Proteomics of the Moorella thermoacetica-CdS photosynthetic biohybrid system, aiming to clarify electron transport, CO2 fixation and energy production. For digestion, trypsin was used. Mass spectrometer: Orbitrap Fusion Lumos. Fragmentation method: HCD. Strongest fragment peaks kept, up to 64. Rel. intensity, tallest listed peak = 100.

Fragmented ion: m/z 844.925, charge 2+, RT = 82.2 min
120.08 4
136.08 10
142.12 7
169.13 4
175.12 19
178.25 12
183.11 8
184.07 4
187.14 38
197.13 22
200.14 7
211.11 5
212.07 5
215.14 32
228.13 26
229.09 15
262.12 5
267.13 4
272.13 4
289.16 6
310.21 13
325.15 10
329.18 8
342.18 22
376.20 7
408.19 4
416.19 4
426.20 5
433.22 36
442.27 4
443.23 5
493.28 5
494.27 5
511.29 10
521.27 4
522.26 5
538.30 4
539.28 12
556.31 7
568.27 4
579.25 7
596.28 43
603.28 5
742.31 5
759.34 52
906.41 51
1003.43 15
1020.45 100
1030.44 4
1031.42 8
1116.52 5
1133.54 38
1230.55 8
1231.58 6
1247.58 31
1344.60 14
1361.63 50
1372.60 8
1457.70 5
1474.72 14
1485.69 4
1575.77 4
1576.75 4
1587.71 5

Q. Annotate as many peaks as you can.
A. 120.08 F immonium, 136.08 Y immonium, 175.12 y1, 187.14 a2, 197.13 b2-H2O, 200.14 int(IN-CO), 215.14 b2, 228.13 int(IN), 229.09 int(NN), 262.12 int(NF), 272.13 y2-NH3, 289.16 y2, 310.21 b3-H2O, 329.18 int(TIN), 342.18 int(INN), 376.20 y3, 416.19 y4-NH3, 433.22 y4, 442.27 b4, 443.23 int(TINN), 538.30 b5-H2O, 539.28 b5-NH3, 556.31 b5, 579.25 y5-NH3, 596.28 y5, 742.31 y6-NH3, 759.34 y6, 906.41 y7, 1003.43 y8-NH3, 1020.45 y8, 1116.52 y9-NH3, 1133.54 y9, 1230.55 y10-NH3, 1247.58 y10, 1344.60 y11-NH3, 1361.63 y11, 1474.72 y12, 1575.77 y13

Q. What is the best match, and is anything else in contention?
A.
- ITINNLNFYYGSNR | 99%

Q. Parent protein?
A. Phosphate import ATP-binding protein PstB (pstB, Q2RM86), residues 6 to 19; it is shared, with other genes numbering 1.